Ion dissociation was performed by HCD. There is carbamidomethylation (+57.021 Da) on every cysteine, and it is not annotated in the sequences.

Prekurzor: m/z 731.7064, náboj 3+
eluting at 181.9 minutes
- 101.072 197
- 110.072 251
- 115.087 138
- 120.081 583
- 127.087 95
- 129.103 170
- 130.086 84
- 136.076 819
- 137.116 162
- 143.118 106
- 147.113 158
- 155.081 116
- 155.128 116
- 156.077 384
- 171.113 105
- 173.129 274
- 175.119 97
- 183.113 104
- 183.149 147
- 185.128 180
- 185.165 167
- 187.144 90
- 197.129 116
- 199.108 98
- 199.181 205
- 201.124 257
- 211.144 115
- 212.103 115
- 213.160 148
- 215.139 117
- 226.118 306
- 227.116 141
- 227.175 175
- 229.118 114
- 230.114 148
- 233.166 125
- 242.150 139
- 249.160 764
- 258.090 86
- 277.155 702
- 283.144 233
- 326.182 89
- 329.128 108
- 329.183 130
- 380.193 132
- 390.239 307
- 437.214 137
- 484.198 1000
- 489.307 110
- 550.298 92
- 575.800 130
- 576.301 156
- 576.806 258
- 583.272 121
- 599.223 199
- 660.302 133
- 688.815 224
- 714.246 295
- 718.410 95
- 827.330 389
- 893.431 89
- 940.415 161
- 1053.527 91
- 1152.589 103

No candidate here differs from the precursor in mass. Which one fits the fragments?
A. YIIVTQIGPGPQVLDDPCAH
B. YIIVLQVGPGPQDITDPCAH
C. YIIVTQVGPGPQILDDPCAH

Final answer: C, YIIVTQVGPGPQILDDPCAH. b and y ions matched: 10 for A, 7 for B and 14 for C.

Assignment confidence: high
Fragment assignments:
101.072 → Imm-Q
110.072 → Imm-H
127.087 → int. GP-CO
136.076 → Imm-Y
155.081 → int. GP
156.077 → y1
173.129 → int. VT-CO
183.113 → int. VT-H2O
185.165 → int. IV-CO
199.181 → int. II-CO
201.124 → int. VT
212.103 → int. GPG
213.160 → int. IV
226.118 → int. PQ
227.116 → y2
227.175 → int. II
229.118 → int. LD
230.114 → int. TQ
242.150 → int. QI
249.160 → a2
258.090 → int. PC
277.155 → b2
329.128 → int. PCA
329.183 → int. VTQ
380.193 → int. PGPQ
390.239 → b3
484.198 → y4
489.307 → b4
583.272 → y10^2
599.223 → y5
660.302 → y12^2
688.815 → y13^2
714.246 → y6
718.410 → b6
827.330 → y7
893.431 → y17-H2O^2
940.415 → y8